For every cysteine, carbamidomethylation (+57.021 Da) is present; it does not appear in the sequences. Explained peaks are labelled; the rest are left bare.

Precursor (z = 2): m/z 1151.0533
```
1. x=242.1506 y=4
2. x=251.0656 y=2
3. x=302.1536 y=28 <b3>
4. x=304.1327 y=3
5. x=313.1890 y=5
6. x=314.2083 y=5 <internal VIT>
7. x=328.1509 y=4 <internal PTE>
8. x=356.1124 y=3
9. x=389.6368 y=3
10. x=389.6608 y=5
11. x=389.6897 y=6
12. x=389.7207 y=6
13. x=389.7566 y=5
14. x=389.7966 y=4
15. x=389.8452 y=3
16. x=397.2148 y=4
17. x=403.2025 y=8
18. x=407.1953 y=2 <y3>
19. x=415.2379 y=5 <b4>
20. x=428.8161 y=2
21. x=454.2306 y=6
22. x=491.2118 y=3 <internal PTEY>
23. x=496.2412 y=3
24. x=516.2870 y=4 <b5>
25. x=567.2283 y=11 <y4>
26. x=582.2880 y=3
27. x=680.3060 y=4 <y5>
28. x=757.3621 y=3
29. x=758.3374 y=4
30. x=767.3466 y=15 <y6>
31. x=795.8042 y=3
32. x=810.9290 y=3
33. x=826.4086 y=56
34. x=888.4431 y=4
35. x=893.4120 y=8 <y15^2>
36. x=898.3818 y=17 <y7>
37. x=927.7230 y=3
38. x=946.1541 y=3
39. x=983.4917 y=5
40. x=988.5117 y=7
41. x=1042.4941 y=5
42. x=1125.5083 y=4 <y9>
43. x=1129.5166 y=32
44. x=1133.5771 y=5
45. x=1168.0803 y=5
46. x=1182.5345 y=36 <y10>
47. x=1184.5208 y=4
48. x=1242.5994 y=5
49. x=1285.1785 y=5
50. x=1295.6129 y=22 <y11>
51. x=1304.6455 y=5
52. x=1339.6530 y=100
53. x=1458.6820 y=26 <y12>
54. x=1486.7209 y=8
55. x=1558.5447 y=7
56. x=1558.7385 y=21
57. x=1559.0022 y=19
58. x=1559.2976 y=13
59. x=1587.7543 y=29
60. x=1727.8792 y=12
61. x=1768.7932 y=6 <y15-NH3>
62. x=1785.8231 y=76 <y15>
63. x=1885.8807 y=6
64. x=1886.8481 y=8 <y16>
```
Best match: AMVITPTEYLGNIMSLCMEK
P(correct): 99%
Close rivals: nothing close
Modified residues: only the fixed ones
Molecular formula: C99H165N23O31S4
Monoisotopic mass: 2300.0925 Da
Intensity explained: 39%
Bond coverage: 12 of 19
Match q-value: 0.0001
Observed mass: 2300.092 Da

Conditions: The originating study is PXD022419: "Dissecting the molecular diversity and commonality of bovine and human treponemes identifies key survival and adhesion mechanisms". Sample details: organism: Treponema phagedenis; material: cell pellet. enzyme=trypsin. These spectra were measured on Q Exactive.